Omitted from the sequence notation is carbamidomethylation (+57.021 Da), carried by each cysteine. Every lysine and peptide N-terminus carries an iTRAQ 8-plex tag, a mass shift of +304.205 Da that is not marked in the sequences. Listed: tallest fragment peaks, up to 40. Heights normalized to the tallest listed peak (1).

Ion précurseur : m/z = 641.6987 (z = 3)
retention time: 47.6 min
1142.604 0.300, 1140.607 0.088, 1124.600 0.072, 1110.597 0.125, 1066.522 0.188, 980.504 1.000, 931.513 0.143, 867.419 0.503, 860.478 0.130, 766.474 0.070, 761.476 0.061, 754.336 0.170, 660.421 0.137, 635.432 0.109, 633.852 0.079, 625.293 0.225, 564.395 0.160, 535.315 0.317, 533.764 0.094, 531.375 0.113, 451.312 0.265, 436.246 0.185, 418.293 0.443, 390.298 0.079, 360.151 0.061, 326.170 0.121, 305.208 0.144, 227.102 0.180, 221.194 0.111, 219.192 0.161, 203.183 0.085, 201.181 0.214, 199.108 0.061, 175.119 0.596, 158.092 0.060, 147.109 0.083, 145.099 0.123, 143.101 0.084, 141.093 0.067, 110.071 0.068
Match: MVPIDAPEMALK
Certainty: 0.99
Other possibilities: -
Elemental formula: C72[13C]14H147N19[15N]2O23S2; Theoretical neutral mass: 1922.0831 Da; Mass error: -4.6 ppm; Intensity explained: 21%; Backbone bonds with an ion: 8 of 11; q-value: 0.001; Peptide ends: one end was not made by the enzyme; Order not shown by the fragments: P3-D5, P7-E8
Peak labels: [(305.208, "whole tag"), (436.246, "b1"), (451.312, "y1"), (535.315, "b2"), (564.395, "y2"), (635.432, "y3"), (766.474, "y4"), (860.478, "b5"), (931.513, "b6")]

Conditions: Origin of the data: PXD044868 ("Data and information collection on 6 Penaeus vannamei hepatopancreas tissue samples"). Sample: Penaeus vannamei. Sample conditions: material: hepatopancreas; treatment: white spot syndrome virus infection; time: 12 h post infection. For digestion, trypsin was used. The instrument was Q Exactive HF.